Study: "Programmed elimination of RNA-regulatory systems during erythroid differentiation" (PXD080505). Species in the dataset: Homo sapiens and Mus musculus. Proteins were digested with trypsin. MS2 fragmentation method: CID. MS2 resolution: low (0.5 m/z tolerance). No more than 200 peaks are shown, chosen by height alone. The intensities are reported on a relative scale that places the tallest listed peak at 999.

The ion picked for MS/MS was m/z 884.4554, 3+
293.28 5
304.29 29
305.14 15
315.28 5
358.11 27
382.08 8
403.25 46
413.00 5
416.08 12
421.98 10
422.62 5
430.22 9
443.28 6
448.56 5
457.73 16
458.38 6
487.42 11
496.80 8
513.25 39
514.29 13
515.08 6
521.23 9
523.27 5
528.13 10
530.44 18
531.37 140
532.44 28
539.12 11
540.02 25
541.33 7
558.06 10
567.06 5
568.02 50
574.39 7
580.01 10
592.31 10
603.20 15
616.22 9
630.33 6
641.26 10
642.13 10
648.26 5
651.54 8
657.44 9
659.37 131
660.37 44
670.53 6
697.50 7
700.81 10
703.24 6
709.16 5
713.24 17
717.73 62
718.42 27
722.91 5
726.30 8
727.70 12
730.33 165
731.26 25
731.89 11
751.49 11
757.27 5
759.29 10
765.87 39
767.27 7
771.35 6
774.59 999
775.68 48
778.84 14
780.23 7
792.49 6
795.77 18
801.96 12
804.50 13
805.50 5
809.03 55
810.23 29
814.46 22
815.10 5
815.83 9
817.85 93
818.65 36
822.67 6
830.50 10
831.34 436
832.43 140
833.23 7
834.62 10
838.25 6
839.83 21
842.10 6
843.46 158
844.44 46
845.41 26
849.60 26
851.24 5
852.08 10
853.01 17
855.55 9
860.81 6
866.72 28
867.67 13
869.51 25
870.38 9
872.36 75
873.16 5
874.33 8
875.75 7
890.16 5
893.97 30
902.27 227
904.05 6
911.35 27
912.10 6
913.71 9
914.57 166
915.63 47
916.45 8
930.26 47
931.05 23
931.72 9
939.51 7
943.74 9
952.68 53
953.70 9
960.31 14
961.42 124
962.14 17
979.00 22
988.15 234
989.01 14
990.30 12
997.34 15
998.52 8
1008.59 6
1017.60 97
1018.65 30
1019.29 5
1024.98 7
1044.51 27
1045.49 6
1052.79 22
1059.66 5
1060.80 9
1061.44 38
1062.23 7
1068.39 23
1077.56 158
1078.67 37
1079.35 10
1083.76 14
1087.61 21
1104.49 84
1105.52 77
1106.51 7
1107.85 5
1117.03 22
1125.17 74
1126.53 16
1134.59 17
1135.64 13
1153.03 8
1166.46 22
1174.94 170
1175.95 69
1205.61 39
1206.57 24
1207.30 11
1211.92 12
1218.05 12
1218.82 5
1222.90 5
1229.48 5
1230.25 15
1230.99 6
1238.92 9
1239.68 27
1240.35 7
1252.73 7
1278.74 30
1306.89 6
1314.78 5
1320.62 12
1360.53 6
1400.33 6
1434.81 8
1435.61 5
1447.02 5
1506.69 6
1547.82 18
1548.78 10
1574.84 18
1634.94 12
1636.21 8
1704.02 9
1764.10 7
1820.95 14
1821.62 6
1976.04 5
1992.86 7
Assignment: [TMT6plex]-SVAENIAYGADNLSSVTAQQVER
Confidence in the match: 99%
Modified residues: a TMT 6/10/11-plex tag on the N-terminus
Formula: C109[13C]4H184N31[15N]O41
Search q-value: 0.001
Source protein: ATP-binding cassette sub-family B member 10, mitochondrial (Abcb10, Q9JI39)
Order not shown by the fragments: S1-I6, G9-A10, D11-L13, S15-V16, T17-A18, E22-R23
Peaks accounted for: 304.29 = y2 | 403.25 = y3 | 513.25 = y4-H2O | 514.29 = y4-H2O iso1 | 531.37 = y4 | 532.44 = y4 iso1 | 659.37 = y5 | 660.37 = y5 iso1 | 730.33 = y6 or b5 | 774.59 = b13++ | 809.03 = b14-H2O++ | 814.46 = y7-NH3 | 817.85 = b14++ | 831.34 = y7 | 832.43 = y7 iso1 | 843.46 = b6 | 844.44 = b6 iso1 | 869.51 = y16++ | 902.27 = b16-H2O++ | 914.57 = b7 | 915.63 = b7 iso1 | 961.42 = y18++ or b17++ | 988.15 = b18-H2O++ | 1017.60 = y9 | 1077.56 = b8 | 1078.67 = b8 iso1 | 1087.61 = y10-NH3 | 1104.49 = y10 | 1125.17 = b20++ | 1174.94 = b21++ | 1205.61 = b10 | 1206.57 = b10 iso1